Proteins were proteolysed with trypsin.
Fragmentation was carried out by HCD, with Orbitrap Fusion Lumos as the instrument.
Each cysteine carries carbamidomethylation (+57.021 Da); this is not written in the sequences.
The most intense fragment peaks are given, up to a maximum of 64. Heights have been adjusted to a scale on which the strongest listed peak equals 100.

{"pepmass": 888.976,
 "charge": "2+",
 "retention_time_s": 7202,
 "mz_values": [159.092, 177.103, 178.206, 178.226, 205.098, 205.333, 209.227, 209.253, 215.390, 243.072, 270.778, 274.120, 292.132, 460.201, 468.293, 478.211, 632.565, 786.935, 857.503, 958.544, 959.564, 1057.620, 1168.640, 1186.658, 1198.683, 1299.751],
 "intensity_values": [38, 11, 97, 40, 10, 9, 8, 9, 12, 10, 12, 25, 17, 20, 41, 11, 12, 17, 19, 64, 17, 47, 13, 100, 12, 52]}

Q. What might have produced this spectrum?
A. GFSWIEVTFKNPPVR, probability 99%

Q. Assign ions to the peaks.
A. immonium W at 159.092; a2 at 177.103; b2 at 205.098; b3-H2O at 274.120; b3 at 292.132; b4-H2O at 460.201; y4 at 468.293; b4 at 478.211; y13++ at 786.935; y7 at 857.503; y8 at 958.544; y9 at 1057.620; y10-H2O at 1168.640; y10 at 1186.658; y11 at 1299.751

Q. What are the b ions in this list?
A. b2, b3 and b4.

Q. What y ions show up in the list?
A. y4, y7, y8, y9, y10, y11 and y13.